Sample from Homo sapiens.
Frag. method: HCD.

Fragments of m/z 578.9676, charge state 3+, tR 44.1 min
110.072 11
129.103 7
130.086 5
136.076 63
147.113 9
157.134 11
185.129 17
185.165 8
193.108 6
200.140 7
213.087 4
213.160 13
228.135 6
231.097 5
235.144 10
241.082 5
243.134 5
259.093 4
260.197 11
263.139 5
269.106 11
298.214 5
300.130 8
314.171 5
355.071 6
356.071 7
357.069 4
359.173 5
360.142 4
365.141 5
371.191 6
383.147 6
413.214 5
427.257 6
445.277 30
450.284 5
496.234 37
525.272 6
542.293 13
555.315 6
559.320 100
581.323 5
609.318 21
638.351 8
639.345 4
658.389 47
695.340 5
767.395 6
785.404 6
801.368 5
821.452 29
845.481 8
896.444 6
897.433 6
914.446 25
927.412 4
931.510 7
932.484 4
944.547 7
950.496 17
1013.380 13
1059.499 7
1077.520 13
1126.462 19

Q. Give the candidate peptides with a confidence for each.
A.
#1 IALEQTEEYVNGQLK (99%)

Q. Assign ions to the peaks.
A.
  559.320 y5
  136.076 immonium Y
  658.389 y6
  445.277 y4
  821.452 y7
  914.446 b8
  950.496 y8
  185.129 b2
  542.293 y5-NH3
  1077.520 b9
  157.134 a2
  260.197 y2
  235.144 internal YV-CO
  147.113 y1
  300.130 internal NGQ
  638.351 b6-H2O
  129.103 y1-H2O
  1059.499 b9-H2O
  896.444 b8-H2O
  371.191 internal LEQ
  427.257 b4
  555.315 b5
  767.395 b7-H2O
  785.404 b7
  241.082 internal EE-H2O
  243.134 internal LE
  298.214 b3
  413.214 internal NGQL
  231.097 internal TE
  130.086 y1-NH3
  263.139 internal YV
  314.171 internal ALE
  259.093 internal EE
  213.087 internal TE-H2O
  932.484 y8-H2O
  360.142 internal TEE

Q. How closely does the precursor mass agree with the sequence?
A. The mass error is -1.5 ppm, as the calculated m/z is 578.9685.

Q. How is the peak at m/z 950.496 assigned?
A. m/z: 950.496 | Ion: y8 | Description: the last 8 residues (EYVNGQLK), charge 1+

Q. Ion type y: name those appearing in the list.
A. y1, y2, y4, y5, y6, y7 and y8.